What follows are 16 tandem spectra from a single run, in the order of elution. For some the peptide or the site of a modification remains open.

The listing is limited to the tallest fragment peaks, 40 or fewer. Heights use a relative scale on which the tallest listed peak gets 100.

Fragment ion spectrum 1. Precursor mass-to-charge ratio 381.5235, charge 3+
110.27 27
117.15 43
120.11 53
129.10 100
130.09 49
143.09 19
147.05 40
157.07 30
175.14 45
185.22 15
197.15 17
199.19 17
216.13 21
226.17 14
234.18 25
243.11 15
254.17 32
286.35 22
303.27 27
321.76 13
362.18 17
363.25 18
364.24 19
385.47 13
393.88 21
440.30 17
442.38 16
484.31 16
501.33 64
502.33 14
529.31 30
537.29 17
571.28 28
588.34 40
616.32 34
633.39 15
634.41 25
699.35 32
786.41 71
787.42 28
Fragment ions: 175.14 = y1, 303.27 = y2, 440.30 = y3, 571.28 = y4, 321.76 = y5++, 699.35 = y6, 786.41 = y7, 393.88 = y7++, 442.38 = y8++, 501.33 = b5, 157.07 = y1-H2O, 502.33 = b5 M+1, 787.42 = y7 M+1
Top hit: VC[+57.0215]PSGAMHKR, 99%
Error: +0.2 ppm; Share of listed intensity explained: 35%; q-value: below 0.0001; Order not fixed by the main ion series: V1-C2

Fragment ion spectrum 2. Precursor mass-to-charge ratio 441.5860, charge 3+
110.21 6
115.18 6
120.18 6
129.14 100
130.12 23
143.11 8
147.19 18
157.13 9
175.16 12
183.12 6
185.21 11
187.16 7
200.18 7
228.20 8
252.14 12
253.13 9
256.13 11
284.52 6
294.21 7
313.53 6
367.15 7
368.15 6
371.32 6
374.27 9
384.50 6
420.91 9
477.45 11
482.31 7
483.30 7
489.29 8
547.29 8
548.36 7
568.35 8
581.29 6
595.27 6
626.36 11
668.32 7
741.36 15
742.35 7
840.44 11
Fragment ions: 147.19 = y1, 374.27 = y3, 489.29 = y4, 626.36 = y5, 741.36 = y6, 371.32 = y6++, 840.44 = y7, 420.91 = y7++, 477.45 = y8++, 228.20 = b2, 129.14 = y1-H2O, 200.18 = a2, 110.21 = Imm-H, 742.35 = y6 M+1
Top hit: VKAALVDHDNIK, 99%
Error: +0.6 ppm; Share of listed intensity explained: 51%; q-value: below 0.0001; Order not fixed by the main ion series: V1-K2, N10-I11

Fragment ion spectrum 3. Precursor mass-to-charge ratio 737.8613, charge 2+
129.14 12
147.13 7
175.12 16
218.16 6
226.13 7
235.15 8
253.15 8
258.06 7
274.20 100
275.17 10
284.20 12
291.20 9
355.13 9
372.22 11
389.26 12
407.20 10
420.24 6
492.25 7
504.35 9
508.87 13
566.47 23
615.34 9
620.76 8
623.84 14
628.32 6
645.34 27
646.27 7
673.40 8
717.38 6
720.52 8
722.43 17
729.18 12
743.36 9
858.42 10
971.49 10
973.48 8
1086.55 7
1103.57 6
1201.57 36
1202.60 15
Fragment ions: 175.12 = y1, 274.20 = y2, 389.26 = y3, 504.35 = y4, 508.87 = y8++, 566.47 = y9++, 623.84 = y10++, 615.34 = b5, 971.49 = b8, 1086.55 = b9, 1201.57 = b10, 372.22 = y3-NH3, 729.18 = parent-H2O++, 1202.60 = b10 M+1
Top hit: LDDDRIKDDDVR, 99%
Error: +1.4 ppm; Share of listed intensity explained: 55%; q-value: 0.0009; Order not fixed by the main ion series: L1-D2, I6-D8

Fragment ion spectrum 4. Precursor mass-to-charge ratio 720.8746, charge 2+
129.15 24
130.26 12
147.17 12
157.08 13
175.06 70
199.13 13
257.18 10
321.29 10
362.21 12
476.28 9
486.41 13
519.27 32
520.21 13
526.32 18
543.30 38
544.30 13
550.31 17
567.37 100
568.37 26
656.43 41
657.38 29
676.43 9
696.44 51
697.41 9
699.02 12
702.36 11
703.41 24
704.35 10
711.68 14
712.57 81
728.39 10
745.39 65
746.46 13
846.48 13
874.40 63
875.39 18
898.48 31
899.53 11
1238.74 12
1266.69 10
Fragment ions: 175.06 = y1, 567.37 = y5, 696.44 = y6, 898.48 = y8, 543.30 = b5, 745.39 = b7, 874.40 = b8, 486.41 = b9++, 1266.69 = b12, 157.08 = y1-H2O, 257.18 = y2-NH3, 550.31 = y5-NH3, 526.32 = b5-NH3, 728.39 = b7-NH3, 129.15 = a1, 711.68 = parent-H2O++, 544.30 = b5 M+1, 568.37 = y5 M+1, 697.41 = y6 M+1, 746.46 = b7 M+1, 875.39 = b8 M+1, 899.53 = y8 M+1
Top hit: RAVTDSDEPPVVR, 90%
Error: -1.5 ppm; Share of listed intensity explained: 64%; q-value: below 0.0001; Order not fixed by the main ion series: R1-D5, S6-D7, P10-V12

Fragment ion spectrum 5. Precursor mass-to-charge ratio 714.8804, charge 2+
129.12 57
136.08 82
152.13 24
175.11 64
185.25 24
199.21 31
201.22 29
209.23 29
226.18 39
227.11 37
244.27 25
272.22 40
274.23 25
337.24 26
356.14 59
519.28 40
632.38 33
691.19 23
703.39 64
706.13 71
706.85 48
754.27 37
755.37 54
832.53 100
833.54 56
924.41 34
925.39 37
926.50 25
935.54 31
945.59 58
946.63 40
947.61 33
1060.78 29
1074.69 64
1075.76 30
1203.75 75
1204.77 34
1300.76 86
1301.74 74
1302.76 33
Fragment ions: 175.11 = y1, 519.28 = y5, 632.38 = y6, 703.39 = y7, 832.53 = y8, 945.59 = y9, 1074.69 = y10, 1203.75 = y11, 1300.76 = y12, 226.18 = b2, 209.23 = b2-NH3, 337.24 = b3-H2O, 706.13 = parent-H2O++, 833.54 = y8 M+1, 946.63 = y9 M+1, 1075.76 = y10 M+1, 1204.77 = y11 M+1, 1301.74 = y12 M+1
Top hit: KPEEIEALMAAAR, 99%
Error: +1.4 ppm; Share of listed intensity explained: 55%; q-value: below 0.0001; Order not fixed by the main ion series: M9-A12

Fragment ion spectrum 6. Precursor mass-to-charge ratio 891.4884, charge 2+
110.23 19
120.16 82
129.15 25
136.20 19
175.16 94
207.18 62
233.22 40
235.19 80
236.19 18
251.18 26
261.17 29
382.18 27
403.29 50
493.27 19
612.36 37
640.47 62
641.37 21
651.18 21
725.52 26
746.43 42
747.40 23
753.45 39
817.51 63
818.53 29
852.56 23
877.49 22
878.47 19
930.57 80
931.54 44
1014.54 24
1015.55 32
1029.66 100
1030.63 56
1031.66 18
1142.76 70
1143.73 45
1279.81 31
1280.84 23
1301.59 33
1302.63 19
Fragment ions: 175.16 = y1, 403.29 = y3, 746.43 = y6, 817.51 = y7, 930.57 = y8, 1029.66 = y9, 1142.76 = y10, 1279.81 = y11, 261.17 = b2, 753.45 = b7, 852.56 = b8, 233.22 = a2, 612.36 = a6, 725.52 = a7, 640.47 = b6 or y11++, 110.23 = Imm-H, 120.16 = Imm-F, 747.40 = y6 M+1, 818.53 = y7 M+1, 931.54 = y8 M+1, 1030.63 = y9 M+1, 1143.73 = y10 M+1, 1280.84 = y11 M+1
Top hit: LFGGQHLVIAQQSLDR, 99%
Error: +2.1 ppm; Share of listed intensity explained: 70%; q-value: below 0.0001; Order not fixed by the main ion series: L1-F2, G3-Q5, Q11-S13, L14-D15

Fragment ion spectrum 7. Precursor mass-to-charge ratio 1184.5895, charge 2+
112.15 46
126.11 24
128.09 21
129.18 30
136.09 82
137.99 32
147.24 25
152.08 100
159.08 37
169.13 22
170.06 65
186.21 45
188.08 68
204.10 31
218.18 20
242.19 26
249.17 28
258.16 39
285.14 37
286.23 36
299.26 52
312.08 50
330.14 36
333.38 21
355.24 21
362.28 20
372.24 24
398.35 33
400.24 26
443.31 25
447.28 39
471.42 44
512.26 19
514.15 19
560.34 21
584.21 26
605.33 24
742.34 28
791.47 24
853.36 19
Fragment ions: 147.24 = y1, 333.38 = y2, 605.33 = y5, 742.34 = y6, 400.24 = b3, 471.42 = b4, 584.21 = b5, 129.18 = y1-H2O, 853.36 = y7-NH3, 258.16 = a2, 372.24 = a3, 443.31 = a4 or y3-H2O
Top hit: WVNALVSELNDKEQHGSQWK, 90%
Error: +1.6 ppm; Share of listed intensity explained: 24%; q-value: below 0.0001; Order not fixed by the main ion series: W1-N3, V6-Q14, G16-Q18

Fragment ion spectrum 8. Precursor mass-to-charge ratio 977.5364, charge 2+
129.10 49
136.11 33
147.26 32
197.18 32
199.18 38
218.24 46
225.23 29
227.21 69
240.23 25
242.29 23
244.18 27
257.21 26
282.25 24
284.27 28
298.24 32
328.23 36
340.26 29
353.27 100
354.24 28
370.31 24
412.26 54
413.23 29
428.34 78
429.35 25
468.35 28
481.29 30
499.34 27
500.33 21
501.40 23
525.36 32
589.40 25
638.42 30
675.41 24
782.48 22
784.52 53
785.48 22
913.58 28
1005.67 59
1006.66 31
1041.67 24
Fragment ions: 147.26 = y1, 501.40 = y4, 784.52 = y7, 1041.67 = y10, 199.18 = b2, 328.23 = b3, 913.58 = b8, 129.10 = y1-H2O, 242.29 = y2-H2O, 782.48 = b7-H2O, 785.48 = y7 M+1
Top hit: TPEWASQITGVPADKIIK, 90%
Error: +0.6 ppm; Share of listed intensity explained: 25%; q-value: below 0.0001; Order not fixed by the main ion series: T1-P2, W4-I8, T9-V11, P12-D14, K15-I17

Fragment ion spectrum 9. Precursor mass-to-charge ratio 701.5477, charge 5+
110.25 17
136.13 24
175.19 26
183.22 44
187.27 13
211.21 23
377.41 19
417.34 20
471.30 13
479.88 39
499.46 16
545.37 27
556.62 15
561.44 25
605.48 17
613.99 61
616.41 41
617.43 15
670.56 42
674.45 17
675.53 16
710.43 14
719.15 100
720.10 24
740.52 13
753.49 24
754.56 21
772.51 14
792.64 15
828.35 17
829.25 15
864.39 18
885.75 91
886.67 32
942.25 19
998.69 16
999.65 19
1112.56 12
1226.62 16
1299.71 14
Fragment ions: 175.19 = y1, 417.34 = y3, 545.37 = y4, 616.41 = y5, 753.49 = y6, 377.41 = y6++, 499.46 = y8++, 1112.56 = y9, 1226.62 = y10, 613.99 = y10++, 670.56 = y11++, 211.21 = b2, 561.44 = b5, 674.45 = b6, 1299.71 = b11, 792.64 = b13++, 885.75 = b15++, 942.25 = b16++, 183.22 = a2, 719.15 = b12++ or y12++, 110.25 = Imm-H, 136.13 = Imm-Y, 617.43 = y5 M+1
Top hit: LPVHNIYAEYVHFADLNAPLNDDEHAQLER, 99%
Error: +3.3 ppm; Share of listed intensity explained: 69%; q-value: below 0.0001; Order not fixed by the main ion series: L1-P2, V3-N5, Y7-V11, H12-F13, A14-D15, N17-P19, D23-E24, L28-E29

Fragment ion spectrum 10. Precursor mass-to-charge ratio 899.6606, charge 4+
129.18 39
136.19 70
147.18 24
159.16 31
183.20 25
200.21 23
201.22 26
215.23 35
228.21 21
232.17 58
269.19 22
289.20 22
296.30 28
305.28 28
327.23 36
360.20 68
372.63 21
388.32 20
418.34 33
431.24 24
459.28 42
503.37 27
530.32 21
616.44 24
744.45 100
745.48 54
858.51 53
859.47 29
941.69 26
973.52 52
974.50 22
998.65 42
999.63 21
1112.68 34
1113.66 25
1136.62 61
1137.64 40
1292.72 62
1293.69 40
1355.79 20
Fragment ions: 147.18 = y1, 305.28 = y3, 418.34 = y4, 744.45 = y7, 372.63 = y7++, 858.51 = y8, 973.52 = y9, 1136.62 = y10, 1292.72 = y12, 232.17 = b2, 360.20 = b3, 459.28 = b4, 530.32 = b5, 129.18 = y1-H2O, 200.21 = y2-H2O, 201.22 = y2-NH3, 431.24 = a4, 136.19 = Imm-Y, 159.16 = Imm-W, 745.48 = y7 M+1, 859.47 = y8 M+1, 974.50 = y9 M+1, 1137.64 = y10 M+1, 1293.69 = y12 M+1
Top hit: AC[+57.0215]QVAC[+57.0215]SEWNDIRDTVGNNIGVYDNPNDLSAK, 90%
Error: +0.8 ppm; Share of listed intensity explained: 71%; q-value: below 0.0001; Order not fixed by the main ion series: A1-C2, C6-I20, G21-V22, P26-D28, S30-A31

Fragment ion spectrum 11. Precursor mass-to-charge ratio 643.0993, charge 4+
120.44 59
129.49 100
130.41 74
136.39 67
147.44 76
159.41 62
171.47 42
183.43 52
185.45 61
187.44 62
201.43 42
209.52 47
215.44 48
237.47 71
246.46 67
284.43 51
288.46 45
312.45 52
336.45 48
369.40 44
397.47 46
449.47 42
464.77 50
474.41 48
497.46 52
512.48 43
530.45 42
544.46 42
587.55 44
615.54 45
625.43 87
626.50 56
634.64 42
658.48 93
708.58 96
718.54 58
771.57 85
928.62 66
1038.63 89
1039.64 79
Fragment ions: 147.44 = y1, 718.54 = y6, 928.62 = y8, 237.47 = b2, 336.45 = b3, 449.47 = b4, 397.47 = b8++, 708.58 = b13++
Top hit: HVVITGGEPC[+57.0215]IHDLLPLTDLLEK, 90%
Error: +2.3 ppm; Share of listed intensity explained: 21%; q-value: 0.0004; Order not fixed by the main ion series: H1-V2, T5-E8, P9-D13, P16-L17, T18-E22

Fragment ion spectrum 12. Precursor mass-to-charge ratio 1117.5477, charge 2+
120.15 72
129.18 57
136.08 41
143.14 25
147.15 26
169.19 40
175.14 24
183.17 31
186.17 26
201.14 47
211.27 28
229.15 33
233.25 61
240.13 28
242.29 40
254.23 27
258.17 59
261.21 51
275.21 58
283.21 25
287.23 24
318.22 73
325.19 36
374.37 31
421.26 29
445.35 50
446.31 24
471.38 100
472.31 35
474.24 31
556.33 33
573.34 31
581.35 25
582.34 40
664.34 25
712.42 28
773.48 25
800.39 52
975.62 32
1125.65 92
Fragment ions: 147.15 = y1, 275.21 = y2, 445.35 = y4, 573.34 = y5, 773.48 = y7, 975.62 = y9, 261.21 = b2, 318.22 = b3, 129.18 = y1-H2O, 233.25 = a2, 136.08 = Imm-Y
Top hit: FLGLSGYC[+57.0215]DFVSDSIQGLQK, 90%
Error: +3.7 ppm; Share of listed intensity explained: 31%; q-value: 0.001; Order not fixed by the main ion series: F1-L2, L4-V11, S12-D13, S14-I15, G17-L18

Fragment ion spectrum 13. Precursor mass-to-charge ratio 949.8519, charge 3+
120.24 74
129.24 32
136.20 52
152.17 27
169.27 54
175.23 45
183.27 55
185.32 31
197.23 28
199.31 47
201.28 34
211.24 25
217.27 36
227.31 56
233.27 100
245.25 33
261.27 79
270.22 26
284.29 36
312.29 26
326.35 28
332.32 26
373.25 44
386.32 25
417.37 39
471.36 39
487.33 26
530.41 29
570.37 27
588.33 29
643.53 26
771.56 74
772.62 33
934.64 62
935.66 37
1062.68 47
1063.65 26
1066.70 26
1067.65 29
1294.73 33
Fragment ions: 175.23 = y1, 152.17 = y2++, 417.37 = y4, 530.41 = y5, 643.53 = y6, 771.56 = y8, 386.32 = y8++, 934.64 = y9, 1062.68 = y10, 1294.73 = y12, 261.27 = b2, 332.32 = b3, 1067.65 = b19++, 233.27 = a2, 120.24 = Imm-F, 136.20 = Imm-Y, 772.62 = y8 M+1, 935.66 = y9 M+1, 1063.65 = y10 M+1
Top hit: FIAPLPFQNTPVVETMQYGALLGGKR, 90%
Error: +6.5 ppm; Share of listed intensity explained: 54%; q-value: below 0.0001; Order not fixed by the main ion series: F1-I2, P4-E14, T15-M16

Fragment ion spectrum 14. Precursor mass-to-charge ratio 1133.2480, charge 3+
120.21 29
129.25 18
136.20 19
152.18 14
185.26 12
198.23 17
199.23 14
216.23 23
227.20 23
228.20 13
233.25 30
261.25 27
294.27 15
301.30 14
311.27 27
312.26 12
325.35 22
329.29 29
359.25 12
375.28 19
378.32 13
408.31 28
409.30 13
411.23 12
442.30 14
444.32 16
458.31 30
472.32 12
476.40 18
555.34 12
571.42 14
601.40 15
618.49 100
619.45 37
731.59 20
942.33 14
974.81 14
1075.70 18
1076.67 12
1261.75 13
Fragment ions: 294.27 = y2, 408.31 = y3, 618.49 = y5, 731.59 = y6, 1075.70 = y9, 1261.75 = y10, 261.25 = b2, 375.28 = b3, 476.40 = b4, 129.25 = y1-H2O, 601.40 = y5-NH3, 458.31 = b4-H2O, 571.42 = b5-H2O, 233.25 = a2, 120.21 = Imm-F, 136.20 = Imm-Y, 619.45 = y5 M+1, 1076.67 = y9 M+1
Top hit: FLNTLYTM[+15.9949]GPSPEPNMTILWSEKLPLNFK, 50%; or FLNTLYTMGPSPEPNM[+15.9949]TILWSEKLPLNFK, 40%
These differ only in where the modification sits.

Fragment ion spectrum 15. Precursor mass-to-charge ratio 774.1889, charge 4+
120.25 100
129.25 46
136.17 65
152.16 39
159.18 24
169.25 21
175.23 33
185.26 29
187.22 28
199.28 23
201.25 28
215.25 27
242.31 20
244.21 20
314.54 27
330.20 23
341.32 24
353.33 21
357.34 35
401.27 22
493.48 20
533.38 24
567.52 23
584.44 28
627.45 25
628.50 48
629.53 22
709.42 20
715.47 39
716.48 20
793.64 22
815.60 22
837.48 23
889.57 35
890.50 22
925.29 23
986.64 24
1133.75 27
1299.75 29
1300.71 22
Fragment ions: 628.50 = y6, 715.47 = y7, 1299.75 = y13, 837.48 = y24+++, 215.25 = b2, 584.44 = b5, 341.32 = b6++, 986.64 = b9, 567.52 = b10++, 129.25 = y1-H2O, 187.22 = a2, 120.25 = Imm-F, 629.53 = y6 M+1, 716.48 = y7 M+1, 1300.71 = y13 M+1
Top hit: ITLKQPFSAFINILAHPATAMISPAALEK, 90%
Error: +5.4 ppm; Share of listed intensity explained: 43%; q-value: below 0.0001; Order not fixed by the main ion series: I1-T2, L3-Q5, F7-A9, I11-H16, P17-I22, P24-K29

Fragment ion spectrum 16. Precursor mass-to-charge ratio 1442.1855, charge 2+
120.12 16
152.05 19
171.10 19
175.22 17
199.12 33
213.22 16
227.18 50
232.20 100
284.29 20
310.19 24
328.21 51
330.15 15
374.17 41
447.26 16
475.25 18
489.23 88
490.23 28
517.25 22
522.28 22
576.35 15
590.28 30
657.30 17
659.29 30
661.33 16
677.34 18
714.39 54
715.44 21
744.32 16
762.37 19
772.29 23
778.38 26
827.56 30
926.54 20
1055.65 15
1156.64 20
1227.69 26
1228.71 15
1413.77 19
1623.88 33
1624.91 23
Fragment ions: 175.22 = y1, 232.20 = y2, 517.25 = y5, 778.38 = y8, 199.12 = b2, 328.21 = b3, 475.25 = b4, 590.28 = b5, 677.34 = b6, 330.15 = y3-NH3, 310.19 = b3-H2O, 659.29 = b6-H2O, 772.29 = b7-H2O, 171.10 = a2, 447.26 = a4, 762.37 = a7, 120.12 = Imm-F
Top hit: TPEFDSLFSGDPIWATEVIGGM[+15.9949]GLDGR, 90%
Error: +4.6 ppm; Share of listed intensity explained: 43%; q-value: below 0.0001; Order not fixed by the main ion series: T1-P2, L7-I19, G20-M22, G23-D25

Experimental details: Sample: Escherichia coli. Overnight Mueller-Hinton II broth cultures pelleted; lysis in deoxycholate buffer with heat and sonication, reduction, alkylation, acetone precipitation, trypsin digestion; nano-LC C18 90-min gradient, Orbitrap Fusion Lumos DDA, HCD with ion trap MS/MS. Sample conditions: material: cell pellet; medium: Mueller-Hinton II broth; time: overnight culture. Cleaved with trypsin. Spectra were acquired by HCD fragmentation; the instrument was Orbitrap Fusion Lumos. The fragment scans are low resolution (about ±0.5 m/z).